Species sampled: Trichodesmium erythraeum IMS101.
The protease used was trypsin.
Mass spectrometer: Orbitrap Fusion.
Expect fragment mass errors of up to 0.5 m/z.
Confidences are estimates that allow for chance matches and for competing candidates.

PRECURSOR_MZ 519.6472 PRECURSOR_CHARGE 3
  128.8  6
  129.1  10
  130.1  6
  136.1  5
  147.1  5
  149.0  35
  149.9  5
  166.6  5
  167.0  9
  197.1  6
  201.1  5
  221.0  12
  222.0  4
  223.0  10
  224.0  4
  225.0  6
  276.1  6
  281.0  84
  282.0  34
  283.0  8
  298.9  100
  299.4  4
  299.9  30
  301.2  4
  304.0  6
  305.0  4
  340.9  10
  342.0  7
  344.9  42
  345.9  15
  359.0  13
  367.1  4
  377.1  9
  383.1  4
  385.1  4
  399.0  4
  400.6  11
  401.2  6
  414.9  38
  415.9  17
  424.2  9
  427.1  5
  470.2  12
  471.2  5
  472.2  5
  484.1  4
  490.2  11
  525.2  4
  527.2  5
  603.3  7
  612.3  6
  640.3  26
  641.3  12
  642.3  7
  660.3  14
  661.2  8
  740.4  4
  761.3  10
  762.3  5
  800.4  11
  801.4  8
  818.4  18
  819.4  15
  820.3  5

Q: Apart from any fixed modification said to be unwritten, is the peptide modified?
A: No, none to report.

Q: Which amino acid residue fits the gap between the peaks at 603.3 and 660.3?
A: Delta = 57.0; match: glycine (G) (residue mass 57.0).

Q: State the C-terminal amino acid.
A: Lysine [K].

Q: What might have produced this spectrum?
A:
1) KILDIGVGTGLLTEK | 0.99

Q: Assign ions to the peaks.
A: 147.1 [y1] | 276.1 [y2] | 377.1 [y3] | 400.6 [y8-H2O++] | 470.2 [b4] | 471.2 [b4 13C] | 490.2 [y4] | 603.3 [y5] | 640.3 [b6] | 660.3 [y6] | 661.2 [y6 13C] | 761.3 [y7] | 762.3 [y7 13C] | 800.4 [y8-H2O] | 818.4 [y8]

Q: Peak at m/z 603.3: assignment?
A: That peak, m/z 603.3, is y5: the last 5 residues (LLTEK), charge 1+.

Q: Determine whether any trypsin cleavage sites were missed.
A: It contains 1, located after K1.